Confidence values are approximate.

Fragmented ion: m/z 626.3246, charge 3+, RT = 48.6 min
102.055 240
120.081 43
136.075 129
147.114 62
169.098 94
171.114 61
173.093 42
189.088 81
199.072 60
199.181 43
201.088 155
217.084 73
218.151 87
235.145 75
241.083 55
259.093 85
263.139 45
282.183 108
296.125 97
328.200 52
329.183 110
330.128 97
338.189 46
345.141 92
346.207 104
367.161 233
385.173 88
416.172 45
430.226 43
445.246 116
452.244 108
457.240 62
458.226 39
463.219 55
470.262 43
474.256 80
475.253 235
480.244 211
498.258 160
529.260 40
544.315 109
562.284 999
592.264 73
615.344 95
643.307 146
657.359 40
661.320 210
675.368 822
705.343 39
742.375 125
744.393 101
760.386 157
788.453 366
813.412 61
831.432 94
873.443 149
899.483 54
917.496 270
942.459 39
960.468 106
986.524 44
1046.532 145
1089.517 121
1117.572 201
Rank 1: ESPAIYVAEELLSEQAK
Confidence: near certain
Other contenders: -
Molecular formula: C83H133N19O30
Calculated mass: 1875.9466 Da
Error: +2.9 ppm
Explained intensity: 89%
Bond coverage: 14 of 16
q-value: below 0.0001
Protein match: UDP-glucose 6-dehydrogenase (Celly_1354, F0RHE0)
Location: 348-364
Protein's organism: Cellulophaga lytica
Measured neutral mass: 1875.952 Da
Ion assignments: 102.055 -> a1 | 136.075 -> imm. Y | 147.114 -> y1 | 169.098 -> internal-PA | 171.114 -> internal-VA | 173.093 -> internal-AE-CO | 189.088 -> a2 | 199.072 -> b2-H2O | 201.088 -> internal-AE | 217.084 -> b2 | 218.151 -> y2 | 235.145 -> internal-YV-CO | 241.083 -> internal-EE-H2O | 259.093 -> internal-EE | 263.139 -> internal-YV | 282.183 -> internal-PAI | 296.125 -> b3-H2O | 328.200 -> y3-H2O | 329.183 -> y3-NH3 | 330.128 -> internal-AEE | 338.189 -> y6++ | 345.141 -> internal-SEQ | 346.207 -> y3 | 367.161 -> b4-H2O | 385.173 -> b4 | 445.246 -> internal-PAIY | 457.240 -> y4-H2O | 458.226 -> y4-NH3 | 463.219 -> internal-YVAE | 470.262 -> a5 | 475.253 -> y4 | 480.244 -> b5-H2O | 498.258 -> b5 | 544.315 -> internal-PAIYV | 562.284 -> y5 | 643.307 -> b6-H2O | 657.359 -> y6-H2O | 661.320 -> b6 | 675.368 -> y6 | 742.375 -> b7-H2O | 760.386 -> b7 | 788.453 -> y7 | 813.412 -> b8-H2O | 831.432 -> b8 | 899.483 -> y8-H2O | 917.496 -> y8 | 942.459 -> b9-H2O | 960.468 -> b9 | 1046.532 -> y9 | 1089.517 -> b10 | 1117.572 -> y10

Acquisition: Species in the dataset: Cellulophaga lytica and Pseudosulfitobacter pseudonitzschiae. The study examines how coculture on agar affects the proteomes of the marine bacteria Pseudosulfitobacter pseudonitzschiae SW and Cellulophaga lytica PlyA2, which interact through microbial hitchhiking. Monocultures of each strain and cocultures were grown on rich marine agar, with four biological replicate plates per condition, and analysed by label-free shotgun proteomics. Sample details: material: cells from agar colonies; medium: RMAR agar (1.2% agar). Protein cleavage by trypsin. Note that the data were acquired on Orbitrap Exploris 480 with HCD fragmentation.